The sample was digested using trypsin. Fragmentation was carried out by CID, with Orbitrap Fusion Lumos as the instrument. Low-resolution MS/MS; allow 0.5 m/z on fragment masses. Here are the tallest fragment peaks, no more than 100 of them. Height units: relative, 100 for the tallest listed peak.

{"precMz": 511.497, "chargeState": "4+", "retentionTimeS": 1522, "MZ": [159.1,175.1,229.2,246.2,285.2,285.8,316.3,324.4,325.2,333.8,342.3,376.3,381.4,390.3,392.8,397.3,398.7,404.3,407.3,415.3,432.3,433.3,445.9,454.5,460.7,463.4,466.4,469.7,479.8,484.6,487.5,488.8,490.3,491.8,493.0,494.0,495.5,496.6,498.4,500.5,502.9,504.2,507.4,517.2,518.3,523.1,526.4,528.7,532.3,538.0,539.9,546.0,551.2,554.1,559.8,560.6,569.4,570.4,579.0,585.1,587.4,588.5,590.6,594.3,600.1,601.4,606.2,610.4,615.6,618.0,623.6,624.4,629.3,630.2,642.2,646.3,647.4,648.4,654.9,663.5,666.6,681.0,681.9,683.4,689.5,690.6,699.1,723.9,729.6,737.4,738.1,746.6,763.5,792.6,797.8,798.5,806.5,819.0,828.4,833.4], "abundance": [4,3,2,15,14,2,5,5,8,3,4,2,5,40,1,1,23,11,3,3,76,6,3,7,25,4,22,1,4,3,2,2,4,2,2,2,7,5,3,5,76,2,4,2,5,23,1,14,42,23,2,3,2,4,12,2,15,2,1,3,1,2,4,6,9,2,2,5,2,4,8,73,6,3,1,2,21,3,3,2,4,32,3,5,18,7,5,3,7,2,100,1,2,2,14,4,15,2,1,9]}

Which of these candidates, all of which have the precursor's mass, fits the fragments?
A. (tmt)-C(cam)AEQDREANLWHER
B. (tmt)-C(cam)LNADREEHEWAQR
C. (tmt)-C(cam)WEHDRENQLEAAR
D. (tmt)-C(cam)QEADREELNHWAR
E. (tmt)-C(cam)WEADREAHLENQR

D, peptide (tmt)-C(cam)QEADREELNHWAR. Matches (b and y ions) = 13 for A, 8 for B, 12 for C, 28 for D and 9 for E.

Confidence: very strong
Fragment matches:
y1	175.1
y2	246.2
y3	432.3
y4	569.4
y4^2+	285.2
y5	683.4
y9^3+	404.3
y11^3+	466.4
b1	390.3
b2	518.3
b3	647.4
b5	833.4
b7^2+	559.8
b8^2+	624.4
b9^2+	681.0
b10^2+	738.1
b11^2+	806.5
b11^3+	538.0
b12^3+	600.1
y3-17	415.3
b3-18	629.3
immonium W	159.1
y3 iso1	433.3
y4 iso1	570.4
b3 iso1	648.4